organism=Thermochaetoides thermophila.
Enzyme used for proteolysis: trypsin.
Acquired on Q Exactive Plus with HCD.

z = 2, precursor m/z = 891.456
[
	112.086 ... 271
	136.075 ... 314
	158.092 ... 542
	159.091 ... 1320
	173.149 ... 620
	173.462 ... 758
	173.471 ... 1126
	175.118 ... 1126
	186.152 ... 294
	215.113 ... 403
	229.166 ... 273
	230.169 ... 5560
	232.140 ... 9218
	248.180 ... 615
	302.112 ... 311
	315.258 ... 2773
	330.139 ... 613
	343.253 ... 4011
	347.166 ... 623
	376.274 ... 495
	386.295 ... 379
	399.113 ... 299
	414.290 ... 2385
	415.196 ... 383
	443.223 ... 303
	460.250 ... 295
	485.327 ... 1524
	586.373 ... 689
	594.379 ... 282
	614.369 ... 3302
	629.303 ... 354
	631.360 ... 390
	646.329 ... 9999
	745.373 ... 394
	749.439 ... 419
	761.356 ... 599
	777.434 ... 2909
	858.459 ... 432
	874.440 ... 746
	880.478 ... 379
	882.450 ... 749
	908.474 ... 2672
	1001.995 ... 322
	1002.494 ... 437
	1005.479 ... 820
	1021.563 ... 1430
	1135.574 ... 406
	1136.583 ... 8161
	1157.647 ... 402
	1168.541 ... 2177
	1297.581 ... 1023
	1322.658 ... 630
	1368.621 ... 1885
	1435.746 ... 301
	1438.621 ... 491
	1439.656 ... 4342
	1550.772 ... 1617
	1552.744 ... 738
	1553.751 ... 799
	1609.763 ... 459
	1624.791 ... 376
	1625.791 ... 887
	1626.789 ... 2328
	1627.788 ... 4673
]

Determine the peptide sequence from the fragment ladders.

A neutral mass of 1780.897 Da follows from the precursor at m/z 891.456 with charge 2+.

With water plus a proton (19.018) as the starting point, the y ladder from the C-terminus reads:
y1 175.118: +156.100 = R
y2 232.140: +57.022 = G
y3 347.166: +115.026 = D
y4 460.250: +113.084 = L/I
y5 646.329: +186.079 = W
y6 761.356: +115.027 = D
y7 874.440: +113.084 = L/I
y8 1005.479: +131.039 = M
y9 1168.541: +163.062 = Y
y10 1297.581: +129.040 = E
y11 1368.621: +71.040 = A
y12 1439.656: +71.035 = A
From the last y ion to the whole peptide (MH+): 342.25 = L/I with the terminal +229.16

Start at 1.007 (a proton) and follow the b series from the N-terminus:
b1 343.253: +342.246 = L/I with the terminal +229.16
b2 414.290: +71.037 = A
b3 485.327: +71.037 = A
b4 614.369: +129.042 = E
b5 777.434: +163.065 = Y
b6 908.474: +131.040 = M
b7 1021.563: +113.089 = L/I
b8 1136.583: +115.020 = D
b9 1322.658: +186.075 = W
b10 1435.746: +113.088 = L/I
b11 1550.772: +115.026 = D
Spacing between the final b ion and MH+ minus water: 213.12 = possibly G + R, or N + V (order not shown)

For the matched peptide, [TMT6plex]-IAAEYMLDWLDGR, the calculated mass is 1780.902 Da. These steps cannot tell L from I.

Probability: 0.99
Fragment assignments:
imm(R-NH3)	112.086
imm(Y)	136.075
y1-NH3	158.092
imm(W)	159.091
y1	175.118
y2-NH3	215.113
cleaved tag	230.169
y2	232.140
DW internal	302.112
a1	315.258
y3-NH3	330.139
b1	343.253
y3	347.166
a2	386.295
b2	414.290
LDW internal	415.196
y4-NH3	443.223
y4	460.250
b3	485.327
a4	586.373
b4	614.369
y5-NH3	629.303
y5	646.329
a5	749.439
y6	761.356
b5	777.434
y7	874.440
a6	880.478
precursor-H2O^2	882.450
b6	908.474
y8	1005.479
b7	1021.563
b8	1136.583
y9	1168.541
y10	1297.581
b9	1322.658
y11	1368.621
b10	1435.746
y12	1439.656
b11	1550.772